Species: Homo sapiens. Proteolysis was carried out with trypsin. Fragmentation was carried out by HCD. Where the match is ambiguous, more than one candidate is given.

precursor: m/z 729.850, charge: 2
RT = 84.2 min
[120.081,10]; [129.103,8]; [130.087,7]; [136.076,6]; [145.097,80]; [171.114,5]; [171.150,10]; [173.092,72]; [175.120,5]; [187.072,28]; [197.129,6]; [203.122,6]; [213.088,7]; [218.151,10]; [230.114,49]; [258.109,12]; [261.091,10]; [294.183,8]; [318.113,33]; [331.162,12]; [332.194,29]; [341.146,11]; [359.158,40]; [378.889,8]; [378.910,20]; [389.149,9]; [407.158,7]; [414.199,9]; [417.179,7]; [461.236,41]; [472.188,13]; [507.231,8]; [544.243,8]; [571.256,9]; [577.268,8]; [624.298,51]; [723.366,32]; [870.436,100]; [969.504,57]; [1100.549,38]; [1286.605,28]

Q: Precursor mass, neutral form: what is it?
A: 1457.685 Da, from (m/z − 1.00728) × 2.

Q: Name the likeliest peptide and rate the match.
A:
#1 TAGEMVFVYENAK (prob. 99%)

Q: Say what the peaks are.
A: {"Imm-F": 120.081, "y1-18": 129.103, "y1-17": 130.087, "Imm-Y": 136.076, "a2": 145.097, "b2": 173.092, "int GE": 187.072, "y2": 218.151, "b3": 230.114, "int AGE": 258.109, "int EM": 261.091, "int GEM": 318.113, "a4": 331.162, "y3": 332.194, "b4-18": 341.146, "b4": 359.158, "int AGEM": 389.149, "int YEN": 407.158, "int GEMV": 417.179, "y4": 461.236, "b5-18": 472.188, "int EMVF": 507.231, "b6-18": 571.256, "y5": 624.298, "y6": 723.366, "y7": 870.436, "y8": 969.504, "y9": 1100.549, "y11": 1286.605}

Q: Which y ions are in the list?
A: y2, y3, y4, y5, y6, y7, y8, y9 and y11.